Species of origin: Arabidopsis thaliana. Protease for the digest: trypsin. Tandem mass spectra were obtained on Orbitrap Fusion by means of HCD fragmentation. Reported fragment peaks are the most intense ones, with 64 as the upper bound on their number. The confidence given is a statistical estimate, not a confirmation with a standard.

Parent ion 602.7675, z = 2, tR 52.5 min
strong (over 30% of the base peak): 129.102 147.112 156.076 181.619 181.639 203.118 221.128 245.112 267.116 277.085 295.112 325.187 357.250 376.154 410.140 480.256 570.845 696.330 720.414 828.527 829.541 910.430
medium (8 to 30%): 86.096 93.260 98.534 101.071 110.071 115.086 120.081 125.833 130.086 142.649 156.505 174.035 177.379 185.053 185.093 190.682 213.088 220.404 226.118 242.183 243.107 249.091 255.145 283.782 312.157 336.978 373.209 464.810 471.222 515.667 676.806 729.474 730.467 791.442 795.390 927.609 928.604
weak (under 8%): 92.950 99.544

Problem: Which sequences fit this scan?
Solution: M(ox)FDVSEPQVH
Reliability: 99%

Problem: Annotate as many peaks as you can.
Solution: immonium Q (101.07) | immonium H (110.07) | immonium F (120.08) | y1+ (156.08) | y2+ (255.15) | a2+ (267.12) | b2+ (295.11) | PQV internal (325.19) | b3+ (410.14) | y4+ (480.26) | y6+ (696.33) | y7+ (795.39) | y8+ (910.43)

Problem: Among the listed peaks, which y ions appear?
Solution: y1, y2, y4, y6, y7 and y8.

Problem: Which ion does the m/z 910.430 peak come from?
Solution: At m/z 910.430 the ion is y8+, which denotes the last 8 residues (DVSEPQVH), charge 1+.